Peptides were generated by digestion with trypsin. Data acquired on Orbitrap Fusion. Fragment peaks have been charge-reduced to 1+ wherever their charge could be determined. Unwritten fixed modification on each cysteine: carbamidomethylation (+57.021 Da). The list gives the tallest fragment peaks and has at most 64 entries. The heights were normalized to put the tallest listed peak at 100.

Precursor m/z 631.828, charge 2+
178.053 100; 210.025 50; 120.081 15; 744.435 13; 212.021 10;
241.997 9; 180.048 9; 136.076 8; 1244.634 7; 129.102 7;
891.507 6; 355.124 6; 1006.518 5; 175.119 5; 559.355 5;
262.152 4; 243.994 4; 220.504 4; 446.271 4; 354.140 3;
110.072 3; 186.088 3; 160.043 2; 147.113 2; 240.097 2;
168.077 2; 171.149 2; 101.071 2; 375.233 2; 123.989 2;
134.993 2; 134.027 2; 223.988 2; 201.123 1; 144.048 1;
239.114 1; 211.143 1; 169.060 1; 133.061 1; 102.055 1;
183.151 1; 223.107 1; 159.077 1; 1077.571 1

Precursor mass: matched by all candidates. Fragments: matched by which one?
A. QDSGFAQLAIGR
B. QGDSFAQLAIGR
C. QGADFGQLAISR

The answer is QGADFGQLAISR, option C.

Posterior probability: 99%
What each peak is: a1 = 101.071, imm F = 120.081, b2-18 = 168.077, b2-17 = 169.060, y1 = 175.119, b2 = 186.088, b3-18 = 239.114, b3-17 = 240.097, y2 = 262.152, b4-18 = 354.140, b4-17 = 355.124, y3 = 375.233, y4 = 446.271, y5 = 559.355, y7 = 744.435, y8 = 891.507, y9 = 1006.518, y10 = 1077.571